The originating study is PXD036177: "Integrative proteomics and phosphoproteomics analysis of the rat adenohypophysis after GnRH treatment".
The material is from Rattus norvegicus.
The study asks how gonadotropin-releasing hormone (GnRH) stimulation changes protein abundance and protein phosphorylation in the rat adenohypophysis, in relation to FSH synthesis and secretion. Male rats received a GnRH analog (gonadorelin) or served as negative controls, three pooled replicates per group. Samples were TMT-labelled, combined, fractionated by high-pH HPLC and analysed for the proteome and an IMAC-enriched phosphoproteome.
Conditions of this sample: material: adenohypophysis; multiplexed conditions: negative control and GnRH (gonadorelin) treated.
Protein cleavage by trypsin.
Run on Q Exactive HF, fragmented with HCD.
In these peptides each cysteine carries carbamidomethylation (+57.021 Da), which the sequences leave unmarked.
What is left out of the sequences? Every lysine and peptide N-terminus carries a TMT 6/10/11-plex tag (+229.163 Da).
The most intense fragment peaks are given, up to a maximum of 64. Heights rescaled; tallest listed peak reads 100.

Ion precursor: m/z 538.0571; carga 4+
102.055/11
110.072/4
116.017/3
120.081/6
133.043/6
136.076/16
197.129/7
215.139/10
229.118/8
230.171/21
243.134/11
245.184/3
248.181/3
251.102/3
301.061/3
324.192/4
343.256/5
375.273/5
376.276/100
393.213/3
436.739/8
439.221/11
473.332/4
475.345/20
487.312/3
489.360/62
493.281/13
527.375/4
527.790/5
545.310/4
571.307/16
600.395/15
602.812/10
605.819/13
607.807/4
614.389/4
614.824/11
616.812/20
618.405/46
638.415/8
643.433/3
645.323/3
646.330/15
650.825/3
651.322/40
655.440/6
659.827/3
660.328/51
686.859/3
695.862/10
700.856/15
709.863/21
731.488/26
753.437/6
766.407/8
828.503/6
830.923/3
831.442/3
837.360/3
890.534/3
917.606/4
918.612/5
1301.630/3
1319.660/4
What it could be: {"IRDEELSCSVLELK": "99%"}
Modified residues: only the fixed ones | Precursor error: +5.9 ppm | Matched intensity: 67% | Bonds covered: 10 of 13 | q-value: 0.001 | Protein: Serine protease inhibitor A3K (Serpina3k, P05545) | Location: 250-263 | Species: Rattus norvegicus | Measured neutral mass: 2148.199 Da | Cleavage: one end was not made by the enzyme | Residues the ladder does not order: R2-D3, S7-C8
Peak labels: 376.276 y1 | 489.360 y2 | 245.184 y2++ | 618.405 y3 | 731.488 y4 | 343.256 b1 | 614.389 b3 | 436.739 b5++ | 493.281 b6++ | 616.812 b8++ | 1319.660 b9 | 660.328 b9++ | 709.863 b10++ | 766.407 b11++ | 830.923 b12++ | 600.395 y3-H2O | 527.790 b7-H2O++ | 607.807 b8-H2O++ | 1301.630 b9-H2O | 651.322 b9-H2O++ | 700.856 b10-H2O++ | 215.139 int. EL-CO | 243.134 int. EL | 102.055 imm E | 133.043 imm C(cam) | 230.171 cleaved tag